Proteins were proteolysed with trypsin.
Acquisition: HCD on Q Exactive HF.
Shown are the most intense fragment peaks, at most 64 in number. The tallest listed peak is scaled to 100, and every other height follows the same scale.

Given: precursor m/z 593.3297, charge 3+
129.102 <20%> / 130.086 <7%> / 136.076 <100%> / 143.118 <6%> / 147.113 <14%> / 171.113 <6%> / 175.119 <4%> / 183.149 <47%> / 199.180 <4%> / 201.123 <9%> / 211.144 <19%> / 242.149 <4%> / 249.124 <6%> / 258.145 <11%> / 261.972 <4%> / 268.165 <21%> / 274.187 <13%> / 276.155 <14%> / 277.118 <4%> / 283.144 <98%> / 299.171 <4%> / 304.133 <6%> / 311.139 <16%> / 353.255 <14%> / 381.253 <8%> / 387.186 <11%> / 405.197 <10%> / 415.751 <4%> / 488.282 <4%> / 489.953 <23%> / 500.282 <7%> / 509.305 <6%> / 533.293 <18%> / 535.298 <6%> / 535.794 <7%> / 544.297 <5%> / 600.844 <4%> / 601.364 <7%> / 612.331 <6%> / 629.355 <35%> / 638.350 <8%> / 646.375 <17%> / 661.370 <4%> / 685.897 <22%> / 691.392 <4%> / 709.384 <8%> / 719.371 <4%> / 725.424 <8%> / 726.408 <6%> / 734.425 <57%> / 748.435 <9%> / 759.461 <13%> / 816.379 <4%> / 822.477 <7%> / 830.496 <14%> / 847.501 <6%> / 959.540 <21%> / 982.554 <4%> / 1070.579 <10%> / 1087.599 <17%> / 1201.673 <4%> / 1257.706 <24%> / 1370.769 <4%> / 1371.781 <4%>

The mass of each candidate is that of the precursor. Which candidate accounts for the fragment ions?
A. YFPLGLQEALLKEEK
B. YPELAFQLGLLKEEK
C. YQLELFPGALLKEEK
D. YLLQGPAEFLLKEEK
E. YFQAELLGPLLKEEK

A, that is, YFPLGLQEALLKEEK. Matching the b and y ions to the spectrum gives 17 for A, 6 for B, 8 for C, 6 for D and 8 for E.

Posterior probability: 99%
Annotation: 129.10 is y_1-H2O; 130.09 is y_1-NH3; 136.08 is immonium Y; 143.12 is int LG-CO; 147.11 is y_1; 171.11 is int LG; 183.15 is int PL-CO; 211.14 is int PL; 242.15 is int LQ; 258.15 is y_2-H2O; 268.17 is int PLG; 276.16 is y_2; 283.14 is a_2; 299.17 is int GLQ; 311.14 is b_2; 387.19 is y_3-H2O; 405.20 is y_3; 415.75 is y_7^2+; 489.95 is y_13^3+; 509.31 is int PLGLQ; 533.29 is y_4; 535.30 is y_9-H2O^2+; 535.79 is y_9-NH3^2+; 544.30 is y_9^2+; 600.84 is y_10^2+; 629.36 is y_11^2+; 638.35 is int PLGLQE; 646.38 is y_5; 685.90 is y_12^2+; 725.42 is y_13-H2O^2+; 734.43 is y_13^2+; 759.46 is y_6; 830.50 is y_7; 959.54 is y_8; 1070.58 is y_9-NH3; 1087.60 is y_9; 1257.71 is y_11